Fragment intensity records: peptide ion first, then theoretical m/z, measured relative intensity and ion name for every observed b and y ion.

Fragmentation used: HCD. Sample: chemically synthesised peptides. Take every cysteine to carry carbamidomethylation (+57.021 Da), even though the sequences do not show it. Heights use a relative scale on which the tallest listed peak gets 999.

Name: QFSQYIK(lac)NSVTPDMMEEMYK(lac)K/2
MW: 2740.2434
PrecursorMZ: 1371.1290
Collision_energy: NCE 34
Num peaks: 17
147.1128 99 y1
276.1343 182 b2
347.2289 575 y2
363.1663 443 b3
510.2922 390 y3
641.3327 365 y4
654.2882 163 b5
767.3723 151 b6
770.3753 271 y5
899.4179 241 y6
1030.4584 222 y7
1161.4989 270 y8
1373.5786 999 y10
1474.6262 382 y11
1573.6947 166 y12
1660.7267 145 y13
1774.7697 197 y14

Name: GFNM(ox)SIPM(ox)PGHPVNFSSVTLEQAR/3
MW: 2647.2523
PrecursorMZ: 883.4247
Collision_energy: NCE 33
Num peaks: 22
175.1190 309 y1
205.0972 117 b2
319.1401 165 b3
374.2146 61 y3
466.1755 80 b4
503.2572 52 y4
717.3890 141 y6
724.3806 103 y13 2+
869.9472 577 y16 2+
873.3923 54 b16 2+
903.4894 113 y8
943.4649 75 y17 2+
966.4426 79 b18 2+
990.5214 146 y9
991.9913 363 y18 2+
1048.5333 71 y19 2+
1092.0493 90 y20 2+
1137.5898 136 y10
1251.6328 278 y11
1350.7012 67 y12
1447.7540 999 y13
1738.8871 132 y16

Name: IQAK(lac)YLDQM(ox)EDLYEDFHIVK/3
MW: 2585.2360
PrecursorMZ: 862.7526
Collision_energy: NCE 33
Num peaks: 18
147.1128 343 y1
242.1499 999 b2
246.1812 224 y2
313.1870 360 b3
359.2653 187 y3
496.3242 264 y4
513.3031 207 b4
643.3926 375 y5
676.3665 191 b5
758.4196 292 y6
789.4505 94 b6
841.8901 82 y13 2+
887.4622 459 y7
904.4775 89 b7
1050.5255 631 y8
1163.6095 263 y9
1278.6365 298 y10
1407.6791 250 y11

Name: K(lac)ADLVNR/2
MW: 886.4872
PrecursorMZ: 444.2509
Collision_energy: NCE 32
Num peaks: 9
175.1190 208 y1
272.1605 214 b2
289.1619 178 y2
387.1874 241 b3
388.2303 213 y3
500.2715 44 b4
501.3144 324 y4
616.3413 999 y5
687.3784 649 y6